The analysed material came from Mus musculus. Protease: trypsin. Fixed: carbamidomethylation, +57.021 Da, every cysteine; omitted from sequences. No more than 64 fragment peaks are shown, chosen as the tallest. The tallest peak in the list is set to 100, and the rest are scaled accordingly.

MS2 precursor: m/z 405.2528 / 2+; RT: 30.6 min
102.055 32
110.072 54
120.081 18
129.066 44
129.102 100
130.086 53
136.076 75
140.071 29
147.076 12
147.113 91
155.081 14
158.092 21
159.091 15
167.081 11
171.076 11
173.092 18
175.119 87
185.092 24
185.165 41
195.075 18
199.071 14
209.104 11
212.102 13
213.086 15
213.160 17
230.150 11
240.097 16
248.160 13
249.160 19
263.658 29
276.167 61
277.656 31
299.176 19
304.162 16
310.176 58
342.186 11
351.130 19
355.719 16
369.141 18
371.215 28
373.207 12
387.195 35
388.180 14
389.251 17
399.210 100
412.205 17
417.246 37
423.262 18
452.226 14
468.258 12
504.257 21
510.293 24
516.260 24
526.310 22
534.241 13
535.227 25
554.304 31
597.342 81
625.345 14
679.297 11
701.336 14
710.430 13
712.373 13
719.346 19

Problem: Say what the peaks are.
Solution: 110.072 (imm. H) | 158.092 (y1-NH3) | 175.119 (y1) | 185.165 (a2) | 213.160 (b2) | 263.658 (y4 2+) | 299.176 (y5 2+) | 355.719 (y6 2+) | 389.251 (y3) | 526.310 (y4) | 597.342 (y5) | 710.430 (y6)

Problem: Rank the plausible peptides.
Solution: VLAHTLR - high, 95%
Probably co-isolated: RGGAGPGGTGGGWK, 3+, precursor 405.54. Ions: 147.113 (y1) | 342.186 (b4) | 399.210 (b5) | 504.257 (y5) | 719.346 (y8)